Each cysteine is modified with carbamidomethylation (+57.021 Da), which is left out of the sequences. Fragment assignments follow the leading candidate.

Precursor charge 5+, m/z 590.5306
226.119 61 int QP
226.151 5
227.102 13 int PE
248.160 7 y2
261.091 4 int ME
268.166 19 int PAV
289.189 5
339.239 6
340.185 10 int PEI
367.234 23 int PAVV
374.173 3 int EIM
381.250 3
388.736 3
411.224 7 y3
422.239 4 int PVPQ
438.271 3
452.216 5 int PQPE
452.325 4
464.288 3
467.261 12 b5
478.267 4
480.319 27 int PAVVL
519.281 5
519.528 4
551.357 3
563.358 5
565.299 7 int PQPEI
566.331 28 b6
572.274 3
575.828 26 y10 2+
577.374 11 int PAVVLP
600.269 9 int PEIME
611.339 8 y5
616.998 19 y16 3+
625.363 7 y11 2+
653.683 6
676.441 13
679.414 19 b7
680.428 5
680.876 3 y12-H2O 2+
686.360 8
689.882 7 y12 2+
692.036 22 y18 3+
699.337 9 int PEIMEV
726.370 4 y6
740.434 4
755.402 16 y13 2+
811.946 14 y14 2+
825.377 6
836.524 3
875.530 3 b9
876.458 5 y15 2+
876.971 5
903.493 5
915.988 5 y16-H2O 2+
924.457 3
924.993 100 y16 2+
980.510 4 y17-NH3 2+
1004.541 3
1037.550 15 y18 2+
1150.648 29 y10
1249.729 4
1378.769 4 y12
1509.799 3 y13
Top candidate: AQPAVVLPVPQPEIMEVPKAKDTVYTK, secure
Calculated mass: 2947.6093 Da
Error: +2.5 ppm
Explained intensity: 82%
Source protein: Beta-casein (CSN2, P05814)
Residues: 85-111
Precursor neutral mass: 2947.617 Da
Stretches of unproven order: A1-V5, P8-V9, P10-Q11, P18-K21, T23-V24, T26-K27

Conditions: Sample organism: Homo sapiens. Sample conditions: material: breast milk. Fragmented using HCD.